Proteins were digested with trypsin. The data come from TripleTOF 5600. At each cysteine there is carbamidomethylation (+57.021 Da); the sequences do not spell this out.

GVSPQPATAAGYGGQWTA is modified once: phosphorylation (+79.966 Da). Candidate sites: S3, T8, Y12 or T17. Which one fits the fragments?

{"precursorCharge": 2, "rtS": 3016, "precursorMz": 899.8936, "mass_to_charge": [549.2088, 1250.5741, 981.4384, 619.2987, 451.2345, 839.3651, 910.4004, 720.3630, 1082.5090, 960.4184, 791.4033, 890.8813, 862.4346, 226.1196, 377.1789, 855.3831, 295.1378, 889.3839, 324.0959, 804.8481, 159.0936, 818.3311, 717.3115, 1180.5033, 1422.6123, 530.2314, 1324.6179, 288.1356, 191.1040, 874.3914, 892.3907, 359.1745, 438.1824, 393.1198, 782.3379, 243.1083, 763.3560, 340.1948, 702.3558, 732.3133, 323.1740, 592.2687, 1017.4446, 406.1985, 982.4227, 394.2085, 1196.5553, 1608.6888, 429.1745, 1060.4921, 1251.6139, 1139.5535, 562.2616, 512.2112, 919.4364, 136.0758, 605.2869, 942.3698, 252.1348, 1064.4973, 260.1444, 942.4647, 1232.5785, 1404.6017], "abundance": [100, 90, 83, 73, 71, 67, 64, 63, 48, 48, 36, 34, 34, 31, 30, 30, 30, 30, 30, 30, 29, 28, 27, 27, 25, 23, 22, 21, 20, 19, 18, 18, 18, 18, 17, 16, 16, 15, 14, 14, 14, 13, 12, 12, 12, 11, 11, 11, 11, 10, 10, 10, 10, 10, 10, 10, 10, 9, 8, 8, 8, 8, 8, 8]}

The answer is S3, corresponding to GVS[Phospho]PQPATAAGYGGQWTA. What is seen for b3 at 324.0959, b5 at 549.2088 and y13 at 1250.5741 fits S3 and does not fit T8. Supporting ion data: b5 at 549.2088, y10 at 981.4384 and y13 at 1250.5741. Fit: S3, not Y12. On the basis of b5 at 549.2088, y10 at 981.4384 and y13 at 1250.5741, the site that fits is S3, not T17.

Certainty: high
Peak labels: imm(Y) = 136.0758 | imm(W) = 159.0936 | y2 = 191.1040 | b3-H3PO4 = 226.1196 | int GGQ = 243.1083 | int WT = 288.1356 | b4-H3PO4 = 323.1740 | b3 = 324.0959 | y3-H2O = 359.1745 | y3 = 377.1789 | int S[Phospho]PQ = 393.1198 | int PQPA = 394.2085 | b5-H3PO4 = 451.2345 | b5 = 549.2088 | y5 = 562.2616 | b8-H3PO4 = 720.3630 | y7 = 782.3379 | b9-H3PO4 = 791.4033 | b8 = 818.3311 | y8 = 839.3651 | b10-H3PO4 = 862.4346 | b9 = 889.3839 | p-H2O²⁺ = 890.8813 | y9-H2O = 892.3907 | y9 = 910.4004 | b10 = 960.4184 | y10 = 981.4384 | b11 = 1017.4446 | y11-H2O = 1064.4973 | y11 = 1082.5090 | b13-H3PO4 = 1139.5535 | b12 = 1180.5033 | b14-H3PO4 = 1196.5553 | y13-H2O = 1232.5785 | y13 = 1250.5741 | b15-H3PO4 = 1324.6179 | b15-H2O = 1404.6017 | b15 = 1422.6123 | b16 = 1608.6888